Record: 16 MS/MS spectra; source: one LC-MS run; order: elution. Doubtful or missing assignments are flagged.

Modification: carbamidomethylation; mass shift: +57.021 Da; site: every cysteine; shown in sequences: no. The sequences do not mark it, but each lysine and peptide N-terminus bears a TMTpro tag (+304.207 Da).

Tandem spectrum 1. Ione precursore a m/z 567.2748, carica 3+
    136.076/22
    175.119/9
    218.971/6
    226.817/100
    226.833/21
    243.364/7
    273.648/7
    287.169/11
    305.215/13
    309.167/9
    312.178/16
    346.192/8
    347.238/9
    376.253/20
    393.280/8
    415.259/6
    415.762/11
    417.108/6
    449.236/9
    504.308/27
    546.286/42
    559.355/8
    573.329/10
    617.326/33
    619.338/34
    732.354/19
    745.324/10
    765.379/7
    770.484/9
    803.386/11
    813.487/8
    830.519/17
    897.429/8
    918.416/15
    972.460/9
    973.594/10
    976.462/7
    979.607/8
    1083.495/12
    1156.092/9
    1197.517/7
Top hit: AQS(+27.99)YDADAPHHR (prob. 0.90)
Modified residues: formylation on S3 | Chemical formula: C66[13C]7H107N21[15N]2O24 | Monoisotopic mass: 1698.8035 Da | Mass error: -0.5 ppm | Cleavages seen: 11 of 11 | Taxon: Bdellovibrio bacteriovorus | Residues whose order the peaks leave open: none
Identified fragments: y1+ +R (175.119); y2+ +H (312.178); y3+ +H (449.236); y4+ +P (546.286); y4++ (273.648); y5+ +A (617.326); y5++ (309.167); y6+ +D (732.354); y7+ +A (803.386); y8+ +D (918.416); b1+ +A (376.253); b2+ +Q (504.308); b3+ +S(+27.99) (619.338); b5+ +YD (897.429); b7+ +AD (1083.495); b4-NH3+ (765.379); immonium Y (136.076); tag ion (305.215)

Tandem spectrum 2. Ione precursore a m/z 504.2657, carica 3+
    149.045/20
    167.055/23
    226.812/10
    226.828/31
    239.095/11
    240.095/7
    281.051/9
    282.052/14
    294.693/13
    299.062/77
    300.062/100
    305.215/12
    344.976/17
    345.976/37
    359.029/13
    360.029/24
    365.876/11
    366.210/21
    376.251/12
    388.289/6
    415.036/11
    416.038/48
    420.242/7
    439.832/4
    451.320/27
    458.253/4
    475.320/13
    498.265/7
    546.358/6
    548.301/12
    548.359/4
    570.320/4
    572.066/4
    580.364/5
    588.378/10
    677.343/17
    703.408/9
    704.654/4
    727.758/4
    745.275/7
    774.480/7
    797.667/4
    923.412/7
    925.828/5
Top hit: N(+0.98)QEMDHK (prob. 0.98)
Modified residues: deamidation on N1 | Chemical formula: C51[13C]14H105N13[15N]4O21S | Monoisotopic mass: 1509.7743 Da | Mass error: +0.7 ppm | Cleavages seen: 6 of 6 | Taxon: Bdellovibrio bacteriovorus | Residues whose order the peaks leave open: none
Identified fragments: y1+ +K (451.320); y2+ +H (588.378); y2++ (294.693); y3+ +D (703.408); b1+ +N(+0.98) (420.242); b2+ +Q (548.301); b3+ +E (677.343); b5+ +MD (923.412); precursor-H2O+++ (498.265); tag ion (305.215)

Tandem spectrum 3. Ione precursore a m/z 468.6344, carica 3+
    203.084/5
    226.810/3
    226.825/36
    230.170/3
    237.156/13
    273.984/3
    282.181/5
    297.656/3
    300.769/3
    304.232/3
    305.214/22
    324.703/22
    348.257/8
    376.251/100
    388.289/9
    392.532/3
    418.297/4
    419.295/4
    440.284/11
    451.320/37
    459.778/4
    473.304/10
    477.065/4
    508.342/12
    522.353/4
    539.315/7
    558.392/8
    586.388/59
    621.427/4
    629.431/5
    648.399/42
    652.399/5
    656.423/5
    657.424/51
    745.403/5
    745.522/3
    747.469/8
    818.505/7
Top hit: APIAVGS(-18.01)AK (prob. 0.90)
Modified residues: dehydration on S7 | Chemical formula: C52[13C]14H112N12[15N]4O16 | Monoisotopic mass: 1402.8793 Da | Mass error: +1.5 ppm | Cleavages seen: 7 of 8 | Taxon: Bdellovibrio bacteriovorus | Residues whose order the peaks leave open: G6-S7
Identified fragments: y1+ +K (451.320); y2+ +A (522.353); y4+ +GS(-18.01) (648.399); y4++ (324.703); y5+ +V (747.469); y6+ +A (818.505); b1+ +A (376.251); b2+ +P (473.304); b3+ +I (586.388); b4+ +A (657.424); a1+ (348.257); a3+ (558.392); a4+ (629.431); int PIA (282.181); tag ion (305.214)

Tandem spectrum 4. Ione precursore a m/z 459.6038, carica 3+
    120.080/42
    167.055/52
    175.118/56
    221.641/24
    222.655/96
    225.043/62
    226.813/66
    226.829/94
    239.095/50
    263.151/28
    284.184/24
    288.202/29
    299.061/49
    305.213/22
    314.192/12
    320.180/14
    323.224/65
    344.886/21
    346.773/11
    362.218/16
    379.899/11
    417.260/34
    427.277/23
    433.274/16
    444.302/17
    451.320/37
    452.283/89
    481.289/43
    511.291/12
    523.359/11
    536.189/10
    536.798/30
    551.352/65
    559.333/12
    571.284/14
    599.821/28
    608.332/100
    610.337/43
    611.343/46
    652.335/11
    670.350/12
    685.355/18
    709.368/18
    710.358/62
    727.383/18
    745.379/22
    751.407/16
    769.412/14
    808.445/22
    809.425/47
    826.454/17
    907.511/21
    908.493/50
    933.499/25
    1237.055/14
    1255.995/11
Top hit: FVVE(-18.01)GDLRR (prob. 0.55) or FVVEGD(-18.01)LRR (prob. 0.30)
Identified fragments, taking the likeliest candidate: y1+ +R (175.118); y3+ +LR (444.302); y3++ (222.655); y4+ +D (559.333); y6+ +E(-18.01)G (727.383); y7+ +V (826.454); b1+ +F (452.283); b2+ +V (551.352); b6+ (933.499); y2-NH3+ (314.192); y3-NH3+ (427.277); y6-H2O+ (709.368); y6-NH3+ (710.358); y7-H2O+ (808.445); y7-NH3+ (809.425); y8-H2O+ (907.511); y8-NH3+ (908.493); a2+ (523.359); immonium F (120.080); tag ion (305.213)

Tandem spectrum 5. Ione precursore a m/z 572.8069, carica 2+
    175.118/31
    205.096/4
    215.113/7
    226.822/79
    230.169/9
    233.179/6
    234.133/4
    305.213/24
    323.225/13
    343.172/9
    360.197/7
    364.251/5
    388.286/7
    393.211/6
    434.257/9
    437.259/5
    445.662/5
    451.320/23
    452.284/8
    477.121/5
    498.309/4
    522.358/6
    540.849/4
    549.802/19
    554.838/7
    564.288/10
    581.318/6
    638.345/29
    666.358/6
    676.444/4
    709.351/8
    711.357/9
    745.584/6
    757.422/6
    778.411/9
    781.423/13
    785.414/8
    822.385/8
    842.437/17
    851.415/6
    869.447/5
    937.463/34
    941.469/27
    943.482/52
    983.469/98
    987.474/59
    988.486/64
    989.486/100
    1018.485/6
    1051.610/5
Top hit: T(+27.99)FGFGAGR (prob. 0.90)
Modified residues: formylation on T1 | Chemical formula: C46[13C]7H78N12[15N]2O14 | Monoisotopic mass: 1143.5997 Da | Mass error: -0.4 ppm | Cleavages seen: 6 of 7 | Residues whose order the peaks leave open: A6-G7
Identified fragments: y1+ +R (175.118); y4+ +GAG (360.197); y6+ +GF (564.288); y7+ +F (711.357); b1+ +T(+27.99) (434.257); b2+ +F (581.318); b3+ +G (638.345); b4+ +F (785.414); b5+ +G (842.437); y2-NH3+ (215.113); y4-NH3+ (343.172); a4+ (757.422); tag ion (305.213)

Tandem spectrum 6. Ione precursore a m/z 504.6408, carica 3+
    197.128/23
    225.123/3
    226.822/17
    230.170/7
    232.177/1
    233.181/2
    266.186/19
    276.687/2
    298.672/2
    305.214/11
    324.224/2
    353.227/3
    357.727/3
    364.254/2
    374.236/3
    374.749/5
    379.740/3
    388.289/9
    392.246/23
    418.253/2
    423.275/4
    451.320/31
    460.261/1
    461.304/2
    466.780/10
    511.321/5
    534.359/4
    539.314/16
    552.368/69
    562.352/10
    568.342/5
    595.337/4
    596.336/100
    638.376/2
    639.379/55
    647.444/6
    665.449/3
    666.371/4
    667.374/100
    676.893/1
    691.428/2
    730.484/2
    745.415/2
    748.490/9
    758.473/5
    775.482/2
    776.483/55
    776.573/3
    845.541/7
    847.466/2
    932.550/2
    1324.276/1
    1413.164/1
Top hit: SFGAPT(-18.01)ITK (prob. 0.85)
Modified residues: dehydration on T6 | Chemical formula: C58[13C]14H116N12[15N]4O18 | Monoisotopic mass: 1510.9005 Da | Mass error: +0.1 ppm | Cleavages seen: 8 of 8 | Residues whose order the peaks leave open: none
Identified fragments: y1+ +K (451.320); y2+ +T (552.368); y2++ (276.687); y3+ +I (665.449); y4+ +T(-18.01) (748.490); y4++ (374.749); y5+ +P (845.541); y5++ (423.275); b1+ +S (392.246); b2+ +F (539.314); b3+ +G (596.336); b4+ +A (667.374); b6+ +PT(-18.01) (847.466); y2-H2O+ (534.359); y3-H2O+ (647.444); y3-H2O++ (324.224); y4-H2O+ (730.484); a1+ (364.254); a2+ (511.321); a3+ (568.342); a4+ (639.379); int T(-18.01)I (197.128); tag ion (305.214)

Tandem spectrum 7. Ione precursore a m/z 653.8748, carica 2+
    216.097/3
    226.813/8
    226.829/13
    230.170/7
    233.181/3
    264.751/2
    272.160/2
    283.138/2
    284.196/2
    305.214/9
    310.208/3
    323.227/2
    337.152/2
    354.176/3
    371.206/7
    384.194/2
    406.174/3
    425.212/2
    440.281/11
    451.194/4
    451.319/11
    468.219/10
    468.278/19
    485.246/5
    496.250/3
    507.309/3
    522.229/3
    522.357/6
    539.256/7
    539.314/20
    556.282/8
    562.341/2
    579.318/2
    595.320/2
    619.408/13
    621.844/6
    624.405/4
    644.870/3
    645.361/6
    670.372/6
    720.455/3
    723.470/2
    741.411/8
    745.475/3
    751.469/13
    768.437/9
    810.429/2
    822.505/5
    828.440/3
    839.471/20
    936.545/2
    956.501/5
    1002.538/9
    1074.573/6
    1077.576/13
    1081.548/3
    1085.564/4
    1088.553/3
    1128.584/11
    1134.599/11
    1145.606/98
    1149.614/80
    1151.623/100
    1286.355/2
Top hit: YAIVAND(-18.01)VR (prob. 0.85)
Modified residues: dehydration on D7 | Chemical formula: C53[13C]7H96N14[15N]2O16 | Monoisotopic mass: 1305.7366 Da | Mass error: -1.2 ppm | Cleavages seen: 5 of 8 | Residues whose order the peaks leave open: I3-V4, D7-R9
Identified fragments: y3+ +D(-18.01)VR (371.206); y4+ +N (485.246); y5+ +A (556.282); y7+ +IV (768.437); y8+ +A (839.471); b1+ +Y (468.278); b2+ +A (539.314); b4+ +IV (751.469); b5+ +A (822.505); b6+ +N (936.545); y3-NH3+ (354.176); y4-NH3+ (468.219); y5-NH3+ (539.256); a1+ (440.281); a3+ (624.405); a4+ (723.470); precursor-H2O++ (644.870); precursor-NH3++ (645.361); int AIV (284.196); tag ion (305.214)

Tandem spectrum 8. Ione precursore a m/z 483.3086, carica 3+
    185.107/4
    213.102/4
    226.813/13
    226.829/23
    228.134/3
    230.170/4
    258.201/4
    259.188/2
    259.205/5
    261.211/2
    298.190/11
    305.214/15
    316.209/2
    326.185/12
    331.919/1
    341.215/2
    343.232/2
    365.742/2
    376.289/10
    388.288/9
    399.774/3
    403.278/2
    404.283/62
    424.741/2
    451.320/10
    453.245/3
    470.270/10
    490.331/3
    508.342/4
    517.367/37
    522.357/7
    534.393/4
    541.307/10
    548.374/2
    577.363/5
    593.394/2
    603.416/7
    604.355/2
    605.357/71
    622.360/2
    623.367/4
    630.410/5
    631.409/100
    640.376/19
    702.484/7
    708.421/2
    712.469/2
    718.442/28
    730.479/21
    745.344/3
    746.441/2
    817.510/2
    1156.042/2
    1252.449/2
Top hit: VINVIN(-17.03)GK (prob. 0.75)
Identified fragments: y1+ +K (451.320); y2+ +G (508.342); y3+ +N(-17.03) (605.357); y4+ +I (718.442); y5+ +V (817.510); b1+ +V (404.283); b2+ +I (517.367); b3+ +N (631.409); b4+ +V (730.479); y2-H2O+ (490.331); b4-H2O+ (712.469); a1+ (376.289); a3+ (603.416); a4+ (702.484); int IN (228.134); tag ion (305.214)

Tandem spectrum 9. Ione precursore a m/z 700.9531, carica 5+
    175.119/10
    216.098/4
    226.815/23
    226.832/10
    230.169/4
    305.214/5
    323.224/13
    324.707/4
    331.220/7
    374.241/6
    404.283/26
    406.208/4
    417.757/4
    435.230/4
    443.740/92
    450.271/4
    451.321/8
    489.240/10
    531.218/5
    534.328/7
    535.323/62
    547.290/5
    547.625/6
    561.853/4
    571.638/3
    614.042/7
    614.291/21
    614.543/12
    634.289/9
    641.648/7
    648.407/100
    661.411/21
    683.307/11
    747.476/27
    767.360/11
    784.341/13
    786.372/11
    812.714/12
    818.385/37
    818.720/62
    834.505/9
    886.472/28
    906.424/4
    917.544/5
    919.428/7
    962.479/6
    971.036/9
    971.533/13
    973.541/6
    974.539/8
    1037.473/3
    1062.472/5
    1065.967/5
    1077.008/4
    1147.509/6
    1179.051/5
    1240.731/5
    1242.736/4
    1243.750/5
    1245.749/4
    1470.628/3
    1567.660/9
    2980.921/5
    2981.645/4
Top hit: VMLVSTNPGFNDM(+15.99)HDSFDPISEERRQR with an M+3 precursor (prob. 0.25) or VMLVSTNP(+15.99)GFNDMHDSFDPISEERRQR with an M+3 precursor (prob. 0.20)
Identified fragments, taking the likeliest candidate: y1+ +R (175.119); b1+ +V (404.283); b2+ +M (535.323); b3+ +L (648.407); b4+ +V (747.476); b5+ +S (834.505); y17-NH3++ (1065.967); b6-H2O+ (917.544); int PGFND (531.218); tag ion (305.214)

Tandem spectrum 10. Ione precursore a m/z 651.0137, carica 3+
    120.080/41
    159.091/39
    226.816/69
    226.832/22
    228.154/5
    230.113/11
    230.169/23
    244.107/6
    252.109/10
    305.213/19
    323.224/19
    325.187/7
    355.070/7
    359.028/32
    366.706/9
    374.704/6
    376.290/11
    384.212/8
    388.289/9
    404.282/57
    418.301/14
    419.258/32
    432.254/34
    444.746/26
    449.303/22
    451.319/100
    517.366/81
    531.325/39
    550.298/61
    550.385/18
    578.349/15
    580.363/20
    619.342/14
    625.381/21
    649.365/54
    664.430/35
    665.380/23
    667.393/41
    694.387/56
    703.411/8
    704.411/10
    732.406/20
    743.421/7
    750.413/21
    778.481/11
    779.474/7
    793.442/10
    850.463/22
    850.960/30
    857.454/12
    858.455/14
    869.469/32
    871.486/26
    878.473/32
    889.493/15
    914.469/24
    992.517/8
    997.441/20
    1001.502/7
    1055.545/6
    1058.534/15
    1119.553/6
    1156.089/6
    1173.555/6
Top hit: VLFNN(+0.98)GSGYYVGTVR (prob. 0.98)
Modified residues: deamidation on N5 | Chemical formula: C83[13C]7H136N20[15N]2O26 | Monoisotopic mass: 1950.0172 Da | Mass error: +1.1 ppm | Cleavages seen: 11 of 14 | Taxon: Bdellovibrio bacteriovorus | Residues whose order the peaks leave open: G12-R15
Identified fragments: y4+ (432.254); y5+ +V (531.325); y6+ +Y (694.387); y7+ +Y (857.454); y8+ +G (914.469); y9+ +S (1001.502); y10+ +G (1058.534); y11+ +N(+0.98) (1173.555); b1+ +V (404.282); b2+ +L (517.366); b3+ +F (664.430); b4+ +N (778.481); a1+ (376.290); immonium F (120.080); tag ion (305.213)

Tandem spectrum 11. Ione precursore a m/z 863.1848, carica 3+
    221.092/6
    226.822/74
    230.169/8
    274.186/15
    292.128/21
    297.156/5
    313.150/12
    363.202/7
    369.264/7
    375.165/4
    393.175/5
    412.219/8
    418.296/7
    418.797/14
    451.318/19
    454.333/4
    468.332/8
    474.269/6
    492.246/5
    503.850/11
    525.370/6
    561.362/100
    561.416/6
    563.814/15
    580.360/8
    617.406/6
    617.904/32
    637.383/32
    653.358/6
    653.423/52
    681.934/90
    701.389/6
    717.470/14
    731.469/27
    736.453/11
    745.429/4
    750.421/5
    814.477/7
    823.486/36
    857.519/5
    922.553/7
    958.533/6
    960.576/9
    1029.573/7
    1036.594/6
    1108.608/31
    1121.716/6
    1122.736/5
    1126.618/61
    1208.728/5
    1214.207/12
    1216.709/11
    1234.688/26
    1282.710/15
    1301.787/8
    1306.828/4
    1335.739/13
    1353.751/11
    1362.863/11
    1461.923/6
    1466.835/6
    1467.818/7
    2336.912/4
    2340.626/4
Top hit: unassigned

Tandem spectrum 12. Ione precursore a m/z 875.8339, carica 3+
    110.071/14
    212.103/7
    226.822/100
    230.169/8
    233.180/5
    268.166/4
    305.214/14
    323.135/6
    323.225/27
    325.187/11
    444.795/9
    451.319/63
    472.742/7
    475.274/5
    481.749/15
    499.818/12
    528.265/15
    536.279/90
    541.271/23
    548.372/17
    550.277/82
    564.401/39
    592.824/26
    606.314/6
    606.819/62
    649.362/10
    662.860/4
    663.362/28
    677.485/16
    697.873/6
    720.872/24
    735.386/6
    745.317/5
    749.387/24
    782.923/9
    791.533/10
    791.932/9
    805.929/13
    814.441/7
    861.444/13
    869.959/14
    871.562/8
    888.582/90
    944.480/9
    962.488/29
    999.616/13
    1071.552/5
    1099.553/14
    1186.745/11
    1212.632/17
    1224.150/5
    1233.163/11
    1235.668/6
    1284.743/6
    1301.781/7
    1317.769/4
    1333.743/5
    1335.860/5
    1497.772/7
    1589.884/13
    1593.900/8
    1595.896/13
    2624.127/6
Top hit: QPFSN(-17.03)THLINGIQPNLLK (prob. 0.50) or Q(-17.03)PFSNTHLINGIQPNLLK (prob. 0.20)
Identified fragments, taking the likeliest candidate: y1+ +K (451.319); y2+ +L (564.401); y3+ +L (677.485); y4+ +N (791.533); y5+ +P (888.582); y5++ (444.795); y8+ +GIQ (1186.745); b5+ (861.444); b6+ +T (962.488); b7+ +H (1099.553); b7++ (550.277); b8+ +L (1212.632); b8++ (606.819); b9++ +I (663.362); y5-NH3+ (871.562); y6-NH3+ (999.616); b6-H2O+ (944.480); b7-H2O++ (541.271); a7+ (1071.552); int PN (212.103); int PNL (325.187); immonium H (110.071); tag ion (305.214)

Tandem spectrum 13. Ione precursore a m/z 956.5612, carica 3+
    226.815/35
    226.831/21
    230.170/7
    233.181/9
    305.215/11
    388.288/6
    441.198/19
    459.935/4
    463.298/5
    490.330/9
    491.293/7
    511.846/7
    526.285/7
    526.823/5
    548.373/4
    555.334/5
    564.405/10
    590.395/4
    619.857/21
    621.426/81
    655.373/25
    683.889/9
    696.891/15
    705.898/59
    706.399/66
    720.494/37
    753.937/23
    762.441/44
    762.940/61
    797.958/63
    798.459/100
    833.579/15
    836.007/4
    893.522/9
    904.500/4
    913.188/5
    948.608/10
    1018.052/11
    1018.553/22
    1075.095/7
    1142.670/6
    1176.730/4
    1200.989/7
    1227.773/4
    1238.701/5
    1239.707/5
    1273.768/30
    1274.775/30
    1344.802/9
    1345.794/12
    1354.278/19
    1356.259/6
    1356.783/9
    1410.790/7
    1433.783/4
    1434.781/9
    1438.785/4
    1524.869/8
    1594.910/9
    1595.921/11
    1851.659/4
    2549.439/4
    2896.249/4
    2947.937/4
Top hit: WKEGEATLAPS(+27.99)LDLVGKI (prob. 0.85)
Modified residues: formylation on S11 | Chemical formula: C113[13C]21H218N24[15N]6O37 | Monoisotopic mass: 2866.6626 Da | Mass error: -0.3 ppm | Cleavages seen: 13 of 17 | Residues whose order the peaks leave open: K2-E3, P10-L12, K17-I18
Identified fragments: y2+ +KI (564.405); y3+ +G (621.426); y4+ +V (720.494); y5+ +L (833.579); y6+ +D (948.608); y9+ +PS(+27.99)L (1273.768); y10+ +A (1344.802); b1+ +W (491.293); b3++ +KE (526.823); b4++ +G (555.334); b5+ +E (1238.701); b5++ (619.857); b6++ +A (655.373); b7+ +T (1410.790); b7++ (705.898); b8++ +L (762.441); b9+ +A (1594.910); b9++ (797.958); b13++ (1018.052); b7-H2O++ (696.891); a1+ (463.298); int PS(+27.99)LD (441.198); int GK (490.330); tag ion (305.215); b7++ iso1 (706.399); b8++ iso1 (762.940); b9++ iso1 (798.459); b13++ iso1 (1018.553); b5+ iso1 (1239.707); y9+ iso1 (1274.775); y10+ iso1 (1345.794); b9+ iso1 (1595.921)

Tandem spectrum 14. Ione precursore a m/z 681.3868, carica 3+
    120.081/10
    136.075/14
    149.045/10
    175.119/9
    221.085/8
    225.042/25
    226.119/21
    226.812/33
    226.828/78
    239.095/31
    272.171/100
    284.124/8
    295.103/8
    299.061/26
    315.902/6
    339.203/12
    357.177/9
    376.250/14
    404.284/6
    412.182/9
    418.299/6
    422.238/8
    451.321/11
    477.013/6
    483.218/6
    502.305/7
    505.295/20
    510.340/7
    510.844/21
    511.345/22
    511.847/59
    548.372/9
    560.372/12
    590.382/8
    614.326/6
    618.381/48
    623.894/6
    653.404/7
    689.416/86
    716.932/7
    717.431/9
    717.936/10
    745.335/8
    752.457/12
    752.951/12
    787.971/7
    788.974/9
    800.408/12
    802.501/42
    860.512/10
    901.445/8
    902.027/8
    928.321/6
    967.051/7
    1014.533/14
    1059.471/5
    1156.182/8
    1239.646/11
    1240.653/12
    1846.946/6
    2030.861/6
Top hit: AELAIPQLTWLNDPR with an M+1 precursor (prob. 0.99)
Modified residues: only the fixed ones | Chemical formula: C87[13C]7H150N22[15N]2O26 | Monoisotopic mass: 2040.1329 Da | Cleavages seen: 11 of 14 | Residues whose order the peaks leave open: P6-Q7, L11-D13
Identified fragments: y1+ +R (175.119); y2+ +P (272.171); y5+ +LND (614.326); y6+ +W (800.408); y7+ +T (901.445); y8+ +L (1014.533); y10+ +PQ (1239.646); b1+ +A (376.250); b2+ +E (505.295); b3+ +L (618.381); b4+ +A (689.416); b5+ +I (802.501); a3+ (590.382); int IPQ (339.203); y10+ iso1 (1240.653)

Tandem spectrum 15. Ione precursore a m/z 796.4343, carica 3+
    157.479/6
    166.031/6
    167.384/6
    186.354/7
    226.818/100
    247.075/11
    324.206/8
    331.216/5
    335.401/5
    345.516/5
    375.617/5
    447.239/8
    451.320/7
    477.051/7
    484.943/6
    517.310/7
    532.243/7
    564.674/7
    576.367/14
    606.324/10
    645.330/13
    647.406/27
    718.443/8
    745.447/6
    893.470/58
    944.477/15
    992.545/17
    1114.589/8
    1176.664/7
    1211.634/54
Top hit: TVAAMDVLAPGIGEIIGGS(+27.99)QR (prob. 0.35)
Identified fragments: y5+ (532.243); y6+ +I (645.330); y9+ +GEI (944.477); y11+ +GI (1114.589); y12+ +P (1211.634); y12++ (606.324); b3+ +TVA (576.367); b4+ +A (647.406); b6+ +MD (893.470); b7+ +V (992.545); b9+ +LA (1176.664); int MD (247.075)

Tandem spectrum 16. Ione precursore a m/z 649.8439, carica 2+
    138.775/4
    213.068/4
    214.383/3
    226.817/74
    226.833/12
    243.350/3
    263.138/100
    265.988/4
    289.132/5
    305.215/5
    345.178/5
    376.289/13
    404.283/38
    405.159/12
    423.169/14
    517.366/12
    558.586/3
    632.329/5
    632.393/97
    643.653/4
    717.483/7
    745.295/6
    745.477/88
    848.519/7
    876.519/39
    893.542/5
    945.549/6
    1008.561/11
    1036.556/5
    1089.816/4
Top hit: VIDLMCPF (prob. 0.99)
Modified residues: only the fixed ones | Chemical formula: C53[13C]7H96N10[15N]2O15S2 | Monoisotopic mass: 1297.6735 Da | Mass error: -0.2 ppm | Cleavages seen: 6 of 7 | Residues whose order the peaks leave open: P7-F8
Identified fragments: y2+ +PF (263.138); y3+ +C (423.169); b1+ +V (404.283); b2+ +I (517.366); b3+ +D (632.393); b4+ +L (745.477); b5+ +M (876.519); b6+ +C (1036.556); y3-H2O+ (405.159); a1+ (376.289); a4+ (717.483); a5+ (848.519); tag ion (305.215)

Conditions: The digesting enzyme was trypsin. These spectra were measured on Orbitrap Fusion Lumos.